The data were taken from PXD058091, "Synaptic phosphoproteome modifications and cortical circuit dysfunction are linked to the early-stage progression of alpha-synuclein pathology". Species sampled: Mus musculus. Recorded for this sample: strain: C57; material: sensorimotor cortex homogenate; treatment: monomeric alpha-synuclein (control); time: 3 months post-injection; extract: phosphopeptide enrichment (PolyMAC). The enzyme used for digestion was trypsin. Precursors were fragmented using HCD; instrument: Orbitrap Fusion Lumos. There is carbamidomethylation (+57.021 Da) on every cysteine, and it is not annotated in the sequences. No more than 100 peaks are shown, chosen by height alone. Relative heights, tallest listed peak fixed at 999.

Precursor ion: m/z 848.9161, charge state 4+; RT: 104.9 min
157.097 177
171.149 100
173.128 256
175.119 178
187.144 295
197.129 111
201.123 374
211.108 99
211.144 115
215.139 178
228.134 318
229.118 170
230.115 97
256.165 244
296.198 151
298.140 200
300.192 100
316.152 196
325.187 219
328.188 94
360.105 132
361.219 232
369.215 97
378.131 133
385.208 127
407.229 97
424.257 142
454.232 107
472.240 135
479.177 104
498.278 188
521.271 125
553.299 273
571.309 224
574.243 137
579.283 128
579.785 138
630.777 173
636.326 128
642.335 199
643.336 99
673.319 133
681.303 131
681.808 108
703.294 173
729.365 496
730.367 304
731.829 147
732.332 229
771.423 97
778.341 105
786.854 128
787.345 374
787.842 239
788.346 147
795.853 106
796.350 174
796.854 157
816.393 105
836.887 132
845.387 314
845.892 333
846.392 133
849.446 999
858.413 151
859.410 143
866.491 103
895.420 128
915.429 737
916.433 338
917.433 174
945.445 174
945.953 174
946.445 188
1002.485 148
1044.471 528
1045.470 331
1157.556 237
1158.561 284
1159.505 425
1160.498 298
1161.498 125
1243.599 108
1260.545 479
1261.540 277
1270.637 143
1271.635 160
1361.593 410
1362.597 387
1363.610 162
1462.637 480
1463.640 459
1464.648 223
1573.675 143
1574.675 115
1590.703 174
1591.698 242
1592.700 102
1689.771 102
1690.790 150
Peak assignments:
175.119	y1 +R
361.219	y3 +SV
498.278	y4 +H
642.335	y6 +GS
729.365	y7 +S
858.413	y8 +E
915.429	y9 +G
1044.471	y10 +E
1159.505	y11 +D
1260.545	y12 +T
630.777	y12++
1361.593	y13 +T
681.303	y13++
1462.637	y14 +T
731.829	y14++
1590.703	y15 +Q
795.853	y15++
1689.771	y16 +V
845.387	y16++
945.445	y18++ +TV
157.097	b2 +GV
256.165	b3 +V
385.208	b4 +E
472.240	b5 +S
571.309	b6 +V
771.423	b8 +VT
1243.599	b12
1573.675	y15-NH3
786.854	y15-H2O++
787.345	y15-NH3++
454.232	b5-H2O
553.299	b6-H2O
866.491	b9-H2O
173.128	VT-CO internal
187.144	TI-CO internal
197.129	TI-H2O internal
201.123	VT internal
211.108	VE-H2O internal
215.139	TI internal
228.134	VQ internal
229.118	VE internal
230.115	QT internal
298.140	VES-H2O internal
300.192	VVT internal
316.152	VES internal
328.188	VVE internal
360.105	EDD internal
378.131	DDF internal
643.336	y6 M+1
681.808	y13++ M+1
730.367	y7 M+1
732.332	y14++ M+1
787.842	y15-NH3++ M+1
788.346	y15-NH3++ M+2
796.350	y15++ M+1
796.854	y15++ M+2
845.892	y16++ M+1
846.392	y16++ M+2
859.410	y8 M+1
916.433	y9 M+1
917.433	y9 M+2
945.953	y18++ M+1
1045.470	y10 M+1
1261.540	y12 M+1
1362.597	y13 M+1
1363.610	y13 M+2
1463.640	y14 M+1
1464.648	y14 M+2
1574.675	y15-NH3 M+1
1591.698	y15 M+1
1592.700	y15 M+2
Shortlist: {"GVVESVVTIEDDFITVVQTTTDEGESGSHSVR": "very strong, 99%"}
Modified residues: none | Molecular formula: C143H230N38O57 | Bond coverage: 22 of 31 | Precursor neutral mass: 3391.635 Da | Residues whose order the peaks leave open: G1-V2, V7-T8, I9-D12, F13-I14, T15-V16, G27-S28, S30-V31